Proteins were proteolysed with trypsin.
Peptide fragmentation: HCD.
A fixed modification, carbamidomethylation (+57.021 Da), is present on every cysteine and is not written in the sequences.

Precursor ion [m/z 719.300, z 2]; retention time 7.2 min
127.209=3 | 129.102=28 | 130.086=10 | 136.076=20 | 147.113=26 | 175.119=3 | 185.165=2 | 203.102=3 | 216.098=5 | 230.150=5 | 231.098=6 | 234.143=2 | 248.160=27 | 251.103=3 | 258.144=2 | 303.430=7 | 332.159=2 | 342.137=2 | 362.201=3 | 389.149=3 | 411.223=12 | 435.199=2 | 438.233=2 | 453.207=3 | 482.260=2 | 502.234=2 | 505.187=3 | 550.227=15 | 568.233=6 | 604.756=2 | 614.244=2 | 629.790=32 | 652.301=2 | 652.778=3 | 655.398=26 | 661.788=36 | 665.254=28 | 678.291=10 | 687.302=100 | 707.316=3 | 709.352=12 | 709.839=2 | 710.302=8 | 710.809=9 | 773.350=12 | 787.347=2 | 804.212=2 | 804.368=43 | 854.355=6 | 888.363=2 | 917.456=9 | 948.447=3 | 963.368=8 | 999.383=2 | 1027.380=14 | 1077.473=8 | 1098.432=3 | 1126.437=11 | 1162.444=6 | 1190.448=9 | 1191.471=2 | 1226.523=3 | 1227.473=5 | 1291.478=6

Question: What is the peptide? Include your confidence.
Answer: DYRDN[Deamidated]GM[Oxidation]SAYTK
Reliability: 99%

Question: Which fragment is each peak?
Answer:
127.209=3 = unknown | 129.102=28 = y1-H2O | 130.086=10 = y1-NH3 | 136.076=20 = Imm-Y | 147.113=26 = y1 | 175.119=3 = unknown | 185.165=2 = unknown | 203.102=3 = unknown | 216.098=5 = unknown | 230.150=5 = y2-H2O | 231.098=6 = unknown | 234.143=2 = unknown | 248.160=27 = y2 | 251.103=3 = a2 | 258.144=2 = unknown | 303.430=7 = unknown | 332.159=2 = unknown | 342.137=2 = unknown | 362.201=3 = unknown | 389.149=3 = unknown | 411.223=12 = y3 | 435.199=2 = b3 | 438.233=2 = unknown | 453.207=3 = unknown | 482.260=2 = y4 | 502.234=2 = unknown | 505.187=3 = b9-H2O++ | 550.227=15 = b4 | 568.233=6 = unknown | 604.756=2 = unknown | 614.244=2 = unknown | 629.790=32 = y11-CH4SO++ | 652.301=2 = unknown | 652.778=3 = y11-H2O++ | 655.398=26 = unknown | 661.788=36 = y11++ | 665.254=28 = b5 | 678.291=10 = unknown | 687.302=100 = parent-CH4SO++ | 707.316=3 = unknown | 709.352=12 = y7-CH4SO | 709.839=2 = unknown | 710.302=8 = parent-H2O++ | 710.809=9 = parent-H2O++ isotope | 773.350=12 = y7 | 787.347=2 = unknown | 804.212=2 = unknown | 804.368=43 = unknown | 854.355=6 = unknown | 888.363=2 = unknown | 917.456=9 = unknown | 948.447=3 = unknown | 963.368=8 = unknown | 999.383=2 = a9 | 1027.380=14 = b9 | 1077.473=8 = unknown | 1098.432=3 = unknown | 1126.437=11 = b10-CH4SO | 1162.444=6 = a10 | 1190.448=9 = b10 | 1191.471=2 = unknown | 1226.523=3 = unknown | 1227.473=5 = unknown | 1291.478=6 = b11

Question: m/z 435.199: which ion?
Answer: Identity of m/z 435.199: b3 - the first 3 residues (DYR), charge 1+.

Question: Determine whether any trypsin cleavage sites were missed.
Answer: 1, C-terminal to R3.